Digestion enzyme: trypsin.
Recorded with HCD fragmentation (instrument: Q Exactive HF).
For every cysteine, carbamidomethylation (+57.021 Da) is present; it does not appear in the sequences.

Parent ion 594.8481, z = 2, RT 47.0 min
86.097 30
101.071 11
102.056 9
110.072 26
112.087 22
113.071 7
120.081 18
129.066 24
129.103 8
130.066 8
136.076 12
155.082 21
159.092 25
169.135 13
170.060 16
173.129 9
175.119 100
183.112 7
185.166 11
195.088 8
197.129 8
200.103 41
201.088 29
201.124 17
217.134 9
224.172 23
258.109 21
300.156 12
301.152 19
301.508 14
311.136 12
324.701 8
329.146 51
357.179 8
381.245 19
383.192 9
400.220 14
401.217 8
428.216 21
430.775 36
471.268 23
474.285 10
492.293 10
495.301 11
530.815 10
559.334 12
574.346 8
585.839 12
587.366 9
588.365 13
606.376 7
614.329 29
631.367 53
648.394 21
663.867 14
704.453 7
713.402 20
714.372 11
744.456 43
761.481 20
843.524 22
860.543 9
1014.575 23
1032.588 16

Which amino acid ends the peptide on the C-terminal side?
Arginine, symbol R.

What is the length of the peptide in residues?
11 amino acid residues.

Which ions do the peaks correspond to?
* 175.119 = y1
* 631.367 = y5-NH3
* 329.146 = b4
* 744.456 = y6-NH3
* 200.103 = b3
* 430.775 = y7(2+)
* 86.097 = imm(L/I)
* 201.088 = int AE
* 129.066 = b2
* 1014.575 = b10
* 112.087 = imm(R-NH3)
* 843.524 = y7-NH3
* 648.394 = y5
* 428.216 = b5
* 258.109 = int GAE
* 761.481 = y6
* 381.245 = y6(2+)
* 301.152 = a4
* 120.081 = imm(F)
* 400.220 = a5
* 300.156 = int AEV
* 559.334 = y10(2+)
* 585.839 = parent-H2O(2+)
* 311.136 = b4-H2O
* 101.071 = a2
* 495.301 = y8(2+)
* 474.285 = int GFLR
* 530.815 = y9(2+)
* 102.056 = imm(E)
* 860.543 = y7
* 324.701 = y5(2+)
* 357.179 = int GAEV
* 574.346 = y4-NH3

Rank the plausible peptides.
  AGAEVLGFLRR 0.99